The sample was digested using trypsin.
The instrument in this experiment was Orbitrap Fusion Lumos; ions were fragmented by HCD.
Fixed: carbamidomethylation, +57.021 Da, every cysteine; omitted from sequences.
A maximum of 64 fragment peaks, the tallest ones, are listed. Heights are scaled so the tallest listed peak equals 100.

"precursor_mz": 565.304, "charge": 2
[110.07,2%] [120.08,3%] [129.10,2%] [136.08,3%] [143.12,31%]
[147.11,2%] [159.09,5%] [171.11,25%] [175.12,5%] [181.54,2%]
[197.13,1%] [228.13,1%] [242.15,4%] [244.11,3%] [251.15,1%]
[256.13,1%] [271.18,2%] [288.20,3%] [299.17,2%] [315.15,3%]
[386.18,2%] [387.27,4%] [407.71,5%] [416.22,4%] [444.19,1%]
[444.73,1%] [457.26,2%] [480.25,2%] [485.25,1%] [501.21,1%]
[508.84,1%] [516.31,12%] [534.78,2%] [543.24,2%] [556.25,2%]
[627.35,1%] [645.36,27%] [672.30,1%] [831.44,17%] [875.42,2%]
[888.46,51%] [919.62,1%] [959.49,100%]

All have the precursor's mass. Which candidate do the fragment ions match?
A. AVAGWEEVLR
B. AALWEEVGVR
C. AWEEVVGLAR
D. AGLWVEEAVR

Select A (AVAGWEEVLR). For the b and y ions, the match counts are 15 for A, 1 for B, 1 for C and 4 for D.

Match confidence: 0.99
What each peak is:
143.12  a2+
159.09  imm. W
171.11  b2+
175.12  y1+
228.13  VAG internal
242.15  b3+
244.11  GW internal
271.18  y2-NH3+
288.20  y2+
299.17  b4+
315.15  AGW internal
387.27  y3+
407.71  y6-NH3++
416.22  y6++
444.19  AGWE internal
444.73  y7++
457.26  a5+
480.25  y8++
485.25  b5+
516.31  y4+
627.35  y5-H2O+
645.36  y5+
831.44  y6+
888.46  y7+
959.49  y8+